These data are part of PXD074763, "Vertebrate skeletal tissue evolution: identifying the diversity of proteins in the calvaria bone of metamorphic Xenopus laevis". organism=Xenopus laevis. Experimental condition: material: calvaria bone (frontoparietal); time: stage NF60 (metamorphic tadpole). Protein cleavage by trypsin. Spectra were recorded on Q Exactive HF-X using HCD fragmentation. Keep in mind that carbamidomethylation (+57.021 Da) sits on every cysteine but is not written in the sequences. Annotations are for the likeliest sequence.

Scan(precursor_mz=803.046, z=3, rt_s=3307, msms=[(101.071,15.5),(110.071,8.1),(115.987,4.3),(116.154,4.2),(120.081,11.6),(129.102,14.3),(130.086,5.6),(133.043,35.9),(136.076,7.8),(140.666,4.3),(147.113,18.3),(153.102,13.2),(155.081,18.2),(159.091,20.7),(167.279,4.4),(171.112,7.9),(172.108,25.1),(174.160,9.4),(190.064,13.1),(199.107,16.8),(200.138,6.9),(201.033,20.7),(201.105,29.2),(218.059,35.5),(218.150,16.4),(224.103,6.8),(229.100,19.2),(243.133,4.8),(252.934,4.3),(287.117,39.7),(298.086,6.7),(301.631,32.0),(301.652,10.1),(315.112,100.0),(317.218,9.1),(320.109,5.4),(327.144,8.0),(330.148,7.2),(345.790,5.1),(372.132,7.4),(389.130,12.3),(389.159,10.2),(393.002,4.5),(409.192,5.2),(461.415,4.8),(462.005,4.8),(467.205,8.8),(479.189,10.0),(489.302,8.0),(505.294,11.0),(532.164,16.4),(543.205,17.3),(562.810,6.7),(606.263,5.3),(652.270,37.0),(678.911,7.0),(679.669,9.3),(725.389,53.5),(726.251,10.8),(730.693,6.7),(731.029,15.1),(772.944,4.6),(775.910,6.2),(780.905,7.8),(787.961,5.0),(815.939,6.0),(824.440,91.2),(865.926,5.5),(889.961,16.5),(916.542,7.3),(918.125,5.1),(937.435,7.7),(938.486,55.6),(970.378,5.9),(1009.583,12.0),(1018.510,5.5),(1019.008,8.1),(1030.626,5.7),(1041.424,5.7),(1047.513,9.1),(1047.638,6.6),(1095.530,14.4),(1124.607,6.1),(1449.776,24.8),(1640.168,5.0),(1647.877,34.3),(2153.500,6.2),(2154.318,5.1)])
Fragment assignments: 147.113 y(1) +K | 218.150 y(2) +A | 317.218 y(3) +V | 1009.583 y(8) | 505.294 y(8)²⁺ | 1124.607 y(9) +D | 562.810 y(9)²⁺ | 1449.776 y(12) +PLD | 725.389 y(12)²⁺ | 775.910 y(13)²⁺ +T | 1647.877 y(14) +P | 824.440 y(14)²⁺ | 889.961 y(15)²⁺ +M | 938.486 y(16)²⁺ +P | 1018.510 y(17)²⁺ +C | 1095.530 y(19)²⁺ +PG | 730.693 y(19)³⁺ | 218.059 b(2) +GC | 315.112 b(3) +P | 372.132 b(4) +G | 532.164 b(5) +C | 129.102 y(1)-H2O | 130.086 y(1)-NH3 | 200.138 y(2)-H2O | 190.064 a(2) | 287.117 a(3) | 155.081 internal PG | 171.112 internal VA | 199.107 internal PT | 201.105 internal PM-CO | 229.100 internal PM | 243.133 internal LE | 330.148 internal MPT | 389.130 internal CPM | 543.205 internal PGCPM | 120.081 Imm-F | 133.043 Imm-C(cam) | 731.029 y(19)³⁺+i | 1019.008 y(17)²⁺+i
Candidate: GCPGCPMPTPLDDFRFLEVAK 0.99
PTMs: only the fixed ones
Monoisotopic mass: 2406.1170 Da
Share of listed intensity explained: 65%
Bond coverage: 13 of 20
Source protein: Fetuin-B (fetub.L, A0A1L8GA27)
Residues: 147-167
Measured neutral mass: 2406.116 Da
Residues the ladder does not order: G1-C2, P10-D12, F14-E18